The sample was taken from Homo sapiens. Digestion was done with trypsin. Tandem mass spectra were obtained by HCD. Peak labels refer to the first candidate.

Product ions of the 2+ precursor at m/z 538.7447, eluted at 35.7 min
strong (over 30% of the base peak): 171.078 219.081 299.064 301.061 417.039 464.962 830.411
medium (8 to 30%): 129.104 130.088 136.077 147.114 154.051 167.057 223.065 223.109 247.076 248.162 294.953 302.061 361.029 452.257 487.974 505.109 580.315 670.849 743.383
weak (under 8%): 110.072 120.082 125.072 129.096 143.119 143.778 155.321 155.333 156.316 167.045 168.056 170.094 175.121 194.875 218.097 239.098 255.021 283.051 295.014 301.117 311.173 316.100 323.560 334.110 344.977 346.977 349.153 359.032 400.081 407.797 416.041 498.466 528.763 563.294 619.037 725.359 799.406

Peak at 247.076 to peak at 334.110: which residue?
That is a gap of 87.034, so it matches serine (S) (residue mass 87.032).

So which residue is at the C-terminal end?
Lysine, symbol K.

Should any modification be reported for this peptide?
Yes. Modification list: deamidation on N1.

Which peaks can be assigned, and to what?
147.114	y1 +K
248.162	y2 +T
452.257	y4 +GF
580.315	y5 +Q
743.383	y6 +Y
830.411	y7 +S
247.076	b2 +N[+0.9840]M
334.110	b3 +S
129.104	y1-H2O
130.088	y1-NH3
563.294	y5-NH3
725.359	y6-H2O
316.100	b3-H2O
219.081	a2
349.153	internal YQG
120.082	immonium F
136.077	immonium Y

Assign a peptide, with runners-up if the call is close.
1. N[+0.9840]MSYQGFTK [secure, 99%]

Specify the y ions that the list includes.
y1, y2, y4, y5, y6 and y7.

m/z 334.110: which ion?
m/z 334.110 represents b3, namely the first 3 residues (NMS), charge 1+.

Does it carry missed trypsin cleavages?
No, none.

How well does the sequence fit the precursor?
The m/z calculates to 538.7395, so the error is +9.7 ppm.